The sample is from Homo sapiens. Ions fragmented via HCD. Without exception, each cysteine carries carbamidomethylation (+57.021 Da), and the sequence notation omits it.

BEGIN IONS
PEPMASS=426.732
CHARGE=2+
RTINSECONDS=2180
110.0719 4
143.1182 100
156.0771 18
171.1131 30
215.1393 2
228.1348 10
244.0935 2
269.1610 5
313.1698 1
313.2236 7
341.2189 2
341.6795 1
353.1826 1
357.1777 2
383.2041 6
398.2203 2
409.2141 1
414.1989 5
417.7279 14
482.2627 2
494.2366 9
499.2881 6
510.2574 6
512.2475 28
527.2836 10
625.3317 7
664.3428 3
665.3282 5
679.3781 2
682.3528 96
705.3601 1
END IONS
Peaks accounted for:
156.0771  y1 +H
269.1610  y2 +I
383.2041  y3 +N
512.2475  y4 +E
625.3317  y5 +I
313.1698  y5++
682.3528  y6 +G
341.6795  y6++
398.2203  y7++ +I
171.1131  b2 +GI
228.1348  b3 +G
341.2189  b4 +I
494.2366  y4-H2O
664.3428  y6-H2O
665.3282  y6-NH3
679.3781  b7-H2O
143.1182  a2
313.2236  a4
417.7279  parent-H2O++
244.0935  internal EN
357.1777  internal IEN
414.1989  internal GIEN
110.0719  H immonium
Candidates, best first:
1. GIGIENIH, 0.99
Modified residues: none | Formula: C37H61N11O12 | Explained intensity: 92% | Backbone bonds with an ion: 7 of 7